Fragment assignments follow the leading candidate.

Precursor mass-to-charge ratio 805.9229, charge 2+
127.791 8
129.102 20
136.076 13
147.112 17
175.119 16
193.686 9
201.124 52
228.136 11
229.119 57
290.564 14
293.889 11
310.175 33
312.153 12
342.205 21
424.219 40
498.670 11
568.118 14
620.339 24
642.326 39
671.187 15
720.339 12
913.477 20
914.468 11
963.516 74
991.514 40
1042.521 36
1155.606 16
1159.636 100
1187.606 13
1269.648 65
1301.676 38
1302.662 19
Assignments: 147.112 (y1+ +K) | 310.175 (y2+ +Y) | 424.219 (y3+ +N) | 620.339 (y5+ +PV) | 1042.521 (y9+) | 1155.606 (y10+ +L) | 1269.648 (y11+ +N) | 229.119 (b2+ +DL) | 342.205 (b3+ +L) | 991.514 (b9+) | 1187.606 (b11+ +PV) | 1301.676 (b12+ +N) | 129.102 (y1-H2O+) | 201.124 (a2+) | 963.516 (a9+) | 1159.636 (a11+) | 228.136 (int(LN)) | 136.076 (Y immonium)
Best hit: DLLNLEGTIPVNYK with a sodium ion in place of a proton (+21.982 Da) (unlocalised) (strong)
Observed mass: 1609.831 Da

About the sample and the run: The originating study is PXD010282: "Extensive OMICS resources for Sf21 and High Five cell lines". The study's record names Spodoptera frugiperda and Trichoplusia ni. Recorded for this sample: strain: High Five; material: cells; extract: tryptic peptides, high pH reversed-phase prefractionated; method: MaxQuant Andromeda peak list, HCD FTMS. Proteins were digested with trypsin. Fragments with a clear isotope pattern were recalculated as singly charged ions.